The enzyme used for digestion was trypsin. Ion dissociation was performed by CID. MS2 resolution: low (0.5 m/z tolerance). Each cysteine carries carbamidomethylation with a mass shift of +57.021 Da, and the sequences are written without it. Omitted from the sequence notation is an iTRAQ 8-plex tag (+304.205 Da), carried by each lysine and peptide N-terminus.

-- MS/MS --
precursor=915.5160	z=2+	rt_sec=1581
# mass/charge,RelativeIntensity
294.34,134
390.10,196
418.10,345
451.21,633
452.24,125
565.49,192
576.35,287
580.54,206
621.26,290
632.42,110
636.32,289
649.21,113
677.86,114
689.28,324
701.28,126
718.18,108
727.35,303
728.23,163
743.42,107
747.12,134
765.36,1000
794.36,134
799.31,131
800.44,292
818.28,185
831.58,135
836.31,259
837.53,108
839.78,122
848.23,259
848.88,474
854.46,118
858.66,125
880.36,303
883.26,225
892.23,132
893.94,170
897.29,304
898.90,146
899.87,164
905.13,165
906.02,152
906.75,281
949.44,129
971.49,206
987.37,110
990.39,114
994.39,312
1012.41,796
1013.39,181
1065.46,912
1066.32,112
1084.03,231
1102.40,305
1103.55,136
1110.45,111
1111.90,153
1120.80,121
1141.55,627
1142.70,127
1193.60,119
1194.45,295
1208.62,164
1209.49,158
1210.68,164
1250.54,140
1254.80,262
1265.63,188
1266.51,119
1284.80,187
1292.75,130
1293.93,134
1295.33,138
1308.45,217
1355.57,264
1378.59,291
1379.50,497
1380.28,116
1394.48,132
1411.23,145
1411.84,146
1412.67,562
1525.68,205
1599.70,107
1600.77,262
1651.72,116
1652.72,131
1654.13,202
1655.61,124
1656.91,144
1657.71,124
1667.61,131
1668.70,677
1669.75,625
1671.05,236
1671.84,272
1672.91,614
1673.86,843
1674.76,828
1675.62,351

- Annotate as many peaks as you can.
  390.10 = a1, 418.10 = b1, 451.21 = y1, 452.24 = y1 iso1, 576.35 = b3, 636.32 = y3, 689.28 = b4, 765.36 = y4, 836.31 = b5, 880.36 = y5, 994.39 = y6, 1065.46 = b7, 1066.32 = b7 iso1, 1141.55 = y7, 1142.70 = y7 iso1, 1194.45 = b8, 1355.57 = y9, 1379.50 = b10, 1412.67 = y10

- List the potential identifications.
  LGTIFNDENAK, probability 0.99

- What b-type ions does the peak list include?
  b1, b3, b4, b5, b7, b8 and b10.

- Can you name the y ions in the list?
  y1, y3, y4, y5, y6, y7, y9 and y10.

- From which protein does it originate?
  Putative oxidoreductase TDA3 (TDA3, P38758), residues 317 to 327.